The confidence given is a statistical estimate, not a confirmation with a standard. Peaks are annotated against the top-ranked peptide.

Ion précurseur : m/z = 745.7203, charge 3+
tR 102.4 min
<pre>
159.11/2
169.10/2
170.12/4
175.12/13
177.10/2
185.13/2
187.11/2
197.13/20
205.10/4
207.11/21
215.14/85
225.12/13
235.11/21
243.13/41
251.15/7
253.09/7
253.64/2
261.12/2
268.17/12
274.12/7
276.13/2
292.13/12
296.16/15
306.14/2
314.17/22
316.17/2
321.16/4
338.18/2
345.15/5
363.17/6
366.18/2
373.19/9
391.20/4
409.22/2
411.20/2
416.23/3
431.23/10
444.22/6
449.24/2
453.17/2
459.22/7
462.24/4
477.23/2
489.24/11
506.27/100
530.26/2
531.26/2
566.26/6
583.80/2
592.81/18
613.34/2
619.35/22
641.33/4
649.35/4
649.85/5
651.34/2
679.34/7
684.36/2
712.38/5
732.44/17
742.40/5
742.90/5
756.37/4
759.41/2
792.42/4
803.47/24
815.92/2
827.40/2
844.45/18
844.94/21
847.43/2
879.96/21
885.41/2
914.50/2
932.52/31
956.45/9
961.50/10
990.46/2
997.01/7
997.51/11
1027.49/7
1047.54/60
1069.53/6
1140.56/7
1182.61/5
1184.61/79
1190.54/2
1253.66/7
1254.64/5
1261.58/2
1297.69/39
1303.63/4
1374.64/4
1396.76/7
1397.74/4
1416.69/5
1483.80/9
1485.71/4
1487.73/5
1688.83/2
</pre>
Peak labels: 175.12 [y1]; 338.18 [y2]; 409.22 [y3]; 506.27 [y4]; 253.64 [y4++]; 619.35 [y5]; 732.44 [y6]; 803.47 [y7]; 932.52 [y8]; 1047.54 [y9]; 1184.61 [y10]; 592.81 [y10++]; 1297.69 [y11]; 649.35 [y11++]; 1396.76 [y12]; 1483.80 [y13]; 742.40 [y13++]; 844.45 [y15++]; 879.96 [y16++]; 961.50 [y17++]; 641.33 [y17+++]; 997.01 [y18++]; 243.13 [b2]; 314.17 [b3]; 477.23 [b4]; 1303.63 [b12]; 321.16 [y2-NH3]; 489.24 [y4-NH3]; 914.50 [y8-H2O]; 583.80 [y10-H2O++]; 225.12 [b2-H2O]; 296.16 [b3-H2O]; 459.22 [b4-H2O]; 530.26 [b5-H2O]; 1485.71 [b14-H2O]; 215.14 [a2]; 449.24 [a4]; 159.11 [internal-SV-CO]; 169.10 [internal-PA]; 177.10 [internal-GF-CO]; 185.13 [internal-LA]; 187.11 [internal-SV]; 205.10 [internal-GF]; 207.11 [internal-AY-CO]; 235.11 [internal-AY]; 251.15 [internal-LH]; 253.09 [internal-HD]; 276.13 [internal-AGF]; 292.13 [internal-YAG]; 306.14 [internal-AYA]; 363.17 [internal-AYAG]; 366.18 [internal-LHD]; 391.20 [internal-GFSV]; 453.17 [internal-HDEA]; 649.85 [y11++ iso1]; 742.90 [y13++ iso1]; 844.94 [y15++ iso1]; 997.51 [y18++ iso1]
Peptide call: ELAYAGFSVLHDEALIPAYR - near certain, 99%
Modified residues: none; Molecular formula: C104H155N25O30; Precursor mass error: +0.9 ppm; Backbone bonds with an ion: 17 of 19; Protein: Aspartokinase (IGS65_000050, A0AAX1K2Q1); Protein positions: 248-267; Neutral mass: 2234.139 Da; Order taken from the database: E1-L2, G6-F7

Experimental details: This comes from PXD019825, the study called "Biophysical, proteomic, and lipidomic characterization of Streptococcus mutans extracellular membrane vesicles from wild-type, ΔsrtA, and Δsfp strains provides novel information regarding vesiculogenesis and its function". Taxon: Streptococcus mutans serotype C. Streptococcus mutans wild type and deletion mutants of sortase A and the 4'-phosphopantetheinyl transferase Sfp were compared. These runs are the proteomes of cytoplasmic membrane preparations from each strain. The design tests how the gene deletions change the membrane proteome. Sample details: material: cytoplasmic membrane; medium: Terleckyj defined medium; genotype: sfp deletion. Protease for the digest: trypsin. Run on Q Exactive HF.